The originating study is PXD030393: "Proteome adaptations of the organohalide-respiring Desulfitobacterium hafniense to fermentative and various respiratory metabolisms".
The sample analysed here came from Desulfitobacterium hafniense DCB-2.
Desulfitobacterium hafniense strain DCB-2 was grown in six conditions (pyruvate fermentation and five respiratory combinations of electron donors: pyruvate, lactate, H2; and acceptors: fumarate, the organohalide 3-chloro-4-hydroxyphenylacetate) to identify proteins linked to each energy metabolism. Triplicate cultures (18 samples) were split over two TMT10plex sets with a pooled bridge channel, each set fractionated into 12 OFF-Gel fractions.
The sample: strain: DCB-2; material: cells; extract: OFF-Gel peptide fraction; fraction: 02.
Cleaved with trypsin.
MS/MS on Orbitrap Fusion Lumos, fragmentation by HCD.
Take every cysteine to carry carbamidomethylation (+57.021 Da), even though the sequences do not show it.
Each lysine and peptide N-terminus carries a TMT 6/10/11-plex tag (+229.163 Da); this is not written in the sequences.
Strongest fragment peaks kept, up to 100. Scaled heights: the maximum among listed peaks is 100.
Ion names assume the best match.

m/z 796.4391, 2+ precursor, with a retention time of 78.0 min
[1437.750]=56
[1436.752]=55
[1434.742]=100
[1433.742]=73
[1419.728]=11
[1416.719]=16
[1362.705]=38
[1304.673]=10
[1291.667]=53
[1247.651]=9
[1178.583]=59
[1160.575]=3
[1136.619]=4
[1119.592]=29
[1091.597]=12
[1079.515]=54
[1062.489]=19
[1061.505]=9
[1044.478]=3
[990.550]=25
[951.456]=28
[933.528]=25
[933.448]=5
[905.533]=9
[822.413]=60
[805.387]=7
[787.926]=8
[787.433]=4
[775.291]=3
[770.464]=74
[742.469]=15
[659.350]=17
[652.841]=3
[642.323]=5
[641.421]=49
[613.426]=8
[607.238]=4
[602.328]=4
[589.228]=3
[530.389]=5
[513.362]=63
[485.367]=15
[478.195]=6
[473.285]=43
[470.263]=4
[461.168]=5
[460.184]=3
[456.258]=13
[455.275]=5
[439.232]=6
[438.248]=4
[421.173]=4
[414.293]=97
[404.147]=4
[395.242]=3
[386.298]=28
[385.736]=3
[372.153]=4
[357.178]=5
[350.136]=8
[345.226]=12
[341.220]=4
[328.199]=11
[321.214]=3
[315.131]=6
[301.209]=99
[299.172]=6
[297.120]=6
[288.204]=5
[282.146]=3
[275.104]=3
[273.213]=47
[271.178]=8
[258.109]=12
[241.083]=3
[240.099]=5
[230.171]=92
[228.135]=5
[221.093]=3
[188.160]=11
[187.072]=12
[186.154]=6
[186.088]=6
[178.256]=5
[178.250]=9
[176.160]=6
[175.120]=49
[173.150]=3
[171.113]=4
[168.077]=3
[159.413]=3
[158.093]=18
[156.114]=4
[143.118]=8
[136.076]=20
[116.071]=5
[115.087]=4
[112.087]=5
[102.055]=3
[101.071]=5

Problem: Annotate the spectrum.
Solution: 301.209 (b1), 414.293 (b2), 230.171 (cleaved tag), 770.464 (b5), 513.362 (b3), 822.413 (y7), 1178.583 (y10), 1079.515 (y9), 1291.667 (y11), 641.421 (b4), 175.120 (y1), 273.213 (a1), 473.285 (y4), 1119.592 (b8), 951.456 (y8), 386.298 (a2), 990.550 (b7), 933.528 (b6), 136.076 (Imm-Y), 1062.489 (y9-NH3), 158.093 (y1-NH3), 659.350 (y6), 742.469 (a5), 485.367 (a3), 456.258 (y4-NH3), 345.226 (y3), 187.072 (internal GE), 258.109 (internal QE), 1091.597 (a8), 328.199 (y3-NH3), 1304.673 (b10), 1061.505 (y9-H2O), 1247.651 (b9), 905.533 (a6), 271.178 (y2-NH3), 350.136 (internal EYG), 787.926 (prec-NH3^2), 143.118 (internal GL-CO), 613.426 (a4), 805.387 (y7-NH3), 315.131 (internal GEQ), 297.120 (internal GEQ-H2O), 186.088 (internal QG), 299.172 (internal QGL), 478.195 (internal QEYG), 101.071 (Imm-Q), 455.275 (y4-H2O), 642.323 (y6-NH3), 240.099 (internal QE-H2O), 357.178 (internal VQE), 228.135 (internal VQ), 288.204 (y2), 112.087 (Imm-R-NH3), 933.448 (y8-H2O), 421.173 (internal QEY), 372.153 (internal GEQG), 470.263 (internal LVQE), 602.328 (y5), 787.433 (prec-H2O^2), 171.113 (internal GL), 341.220 (internal LVQ), 102.055 (Imm-E), 221.093 (internal YG), 1160.575 (y10-H2O)

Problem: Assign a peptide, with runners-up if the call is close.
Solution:
  ALVQEYGEQGLR (0.99)

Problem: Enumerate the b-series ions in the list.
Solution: b1, b2, b3, b4, b5, b6, b7, b8, b9 and b10.